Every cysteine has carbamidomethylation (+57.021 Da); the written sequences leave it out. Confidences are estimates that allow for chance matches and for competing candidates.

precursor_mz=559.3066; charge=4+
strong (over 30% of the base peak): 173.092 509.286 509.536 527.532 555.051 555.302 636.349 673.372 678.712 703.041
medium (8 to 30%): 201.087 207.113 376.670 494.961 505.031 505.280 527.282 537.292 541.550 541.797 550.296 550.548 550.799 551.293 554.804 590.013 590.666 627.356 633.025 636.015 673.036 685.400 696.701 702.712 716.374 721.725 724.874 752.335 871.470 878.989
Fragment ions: 685.400 y11(2+), 494.961 y12(3+), 590.013 y14(3+), 633.025 y15(3+), 678.712 y16(3+), 509.286 y16(4+), 721.725 y17(3+), 541.550 y17(4+), 201.087 b2, 752.335 b6, 376.670 b6(2+), 696.701 b17(3+), 173.092 a2, 554.804 precursor-H2O(4+), 555.051 precursor-NH3(4+), 509.536 y16(4+) iso1, 541.797 y17(4+) iso1, 555.302 precursor-NH3(4+) iso1
ID: AEHERELALRNELIRQEK
Estimated probability: 90%
Alternative assignments: none found
Modified residues: none | Molecular formula: C94H160N32O31 | Error: +2.0 ppm | Explained intensity: 56% | Backbone bonds with an ion: 7 of 17 | Protein match: Spectrin beta chain, non-erythrocytic 1 (SPTBN1, Q01082) | Organism: Homo sapiens | Observed mass: 2233.197 Da

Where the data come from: Derived from Homo sapiens. Conditions of this sample: strain: U2OS; treatment: hydroxyurea; time: 2 h; extract: His10-SUMO-2 conjugate purification (denaturing). The sample was digested using trypsin. Dissociation method: HCD.